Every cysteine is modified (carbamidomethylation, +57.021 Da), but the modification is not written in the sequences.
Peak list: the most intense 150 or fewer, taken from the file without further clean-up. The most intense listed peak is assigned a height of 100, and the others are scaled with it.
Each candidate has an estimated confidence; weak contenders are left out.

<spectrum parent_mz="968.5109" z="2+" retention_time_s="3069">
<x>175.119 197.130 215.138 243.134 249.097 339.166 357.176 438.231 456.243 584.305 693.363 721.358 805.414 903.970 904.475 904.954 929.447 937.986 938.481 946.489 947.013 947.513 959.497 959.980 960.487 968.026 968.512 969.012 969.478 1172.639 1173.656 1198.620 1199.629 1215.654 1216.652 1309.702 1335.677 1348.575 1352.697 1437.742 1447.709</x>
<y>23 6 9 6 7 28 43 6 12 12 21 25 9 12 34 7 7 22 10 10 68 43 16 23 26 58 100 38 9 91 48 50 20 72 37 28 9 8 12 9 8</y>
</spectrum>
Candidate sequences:
  EINVQHPAAK(+43.01)SMIEVAR, probability 85%
Calculated monoisotopic mass: 1934.9996 Da; Precursor error: +3.9 ppm; Matched intensity: 44%; Neutral mass: 1935.007 Da; Order not fixed by the main ion series: P7-K10, S11-A16
Marked peaks: 175.12 [y1], 215.14 [a2], 243.13 [b2], 339.17 [b3-H2O], 357.18 [b3], 438.23 [b4-H2O], 456.24 [b4], 584.31 [b5], 693.36 [a6], 721.36 [b6], 805.41 [y7], 903.97 [y16(2+)], 959.50 [prec-H2O(2+)], 959.98 [prec-NH3(2+)], 960.49 [prec-NH3(2+) 13C], 1198.62 [y11-NH3], 1199.63 [y11-NH3 13C], 1215.65 [y11], 1216.65 [y11 13C], 1335.68 [y12-NH3], 1352.70 [y12]

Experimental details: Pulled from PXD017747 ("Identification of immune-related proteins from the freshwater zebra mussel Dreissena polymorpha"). Sampled organism(s): Dreissena polymorpha. Digested with trypsin. Acquisition was done on Q Exactive HF.